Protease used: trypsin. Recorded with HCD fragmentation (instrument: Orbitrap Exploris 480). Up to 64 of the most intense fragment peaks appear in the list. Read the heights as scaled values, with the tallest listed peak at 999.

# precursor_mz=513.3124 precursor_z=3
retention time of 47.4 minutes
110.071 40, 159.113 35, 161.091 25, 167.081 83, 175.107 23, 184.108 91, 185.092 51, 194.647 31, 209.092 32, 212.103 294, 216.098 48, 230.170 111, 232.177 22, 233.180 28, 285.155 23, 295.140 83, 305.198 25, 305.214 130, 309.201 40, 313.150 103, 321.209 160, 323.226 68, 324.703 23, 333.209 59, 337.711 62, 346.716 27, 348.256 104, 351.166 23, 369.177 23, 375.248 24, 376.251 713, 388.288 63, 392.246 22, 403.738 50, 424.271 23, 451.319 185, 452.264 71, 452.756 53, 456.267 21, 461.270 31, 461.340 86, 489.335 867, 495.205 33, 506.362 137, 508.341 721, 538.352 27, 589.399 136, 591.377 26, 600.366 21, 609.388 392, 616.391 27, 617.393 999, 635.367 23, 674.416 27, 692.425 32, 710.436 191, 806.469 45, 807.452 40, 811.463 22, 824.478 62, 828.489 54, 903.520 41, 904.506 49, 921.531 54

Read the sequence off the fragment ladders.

Precursor m/z = 513.3124, charge = 3+, neutral mass = 1536.915 Da.

y ladder (C-terminus first), start = water + proton (19.018):
y1 451.319: +432.301 = K(+304.21)
y2 508.341: +57.022 = G
y3 609.388: +101.047 = T
y4 710.436: +101.048 = T
y5 824.478: +114.042 = N
y6 921.531: +97.053 = P
From the last y ion to the intact peptide (MH+): 616.39 = a mass that would fit R + R, after taking off the terminal +304.21

b ladder as read from the N-terminus, with a proton (1.007) as the base:
b1 376.251: +375.244 = A with the terminal +304.21
b2 489.335: +113.084 = L/I
b3 617.393: +128.058 = Q
b5 828.489: +211.096 = possibly N + P (order not shown)

The matched peptide is [+304.2071]-AIQPNTTGK[+304.2071], calculated mass 1536.912 Da. The steps do not tell L from I, so the letters chosen there are not shown by the ladders.

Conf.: 0.99
Annotated peaks: 184.108 (PN-CO internal) | 212.103 (PN internal) | 216.098 (NT internal) | 295.140 (PNT-H2O internal) | 305.198 (y3²⁺) | 305.214 (tag ion) | 313.150 (PNT internal) | 346.716 (y4-H2O²⁺) | 348.256 (a1) | 376.251 (b1) | 403.738 (y5-H2O²⁺) | 451.319 (y1) | 452.264 (y6-H2O²⁺) | 452.756 (y6-NH3²⁺) | 461.270 (y6²⁺) | 461.340 (a2) | 489.335 (b2) | 508.341 (y2) | 589.399 (a3) | 591.377 (y3-H2O) | 600.366 (b3-NH3) | 609.388 (y3) | 617.393 (b3) | 692.425 (y4-H2O) | 710.436 (y4) | 806.469 (y5-H2O) | 807.452 (y5-NH3) | 811.463 (b5-NH3) | 824.478 (y5) | 828.489 (b5) | 903.520 (y6-H2O) | 904.506 (y6-NH3) | 921.531 (y6)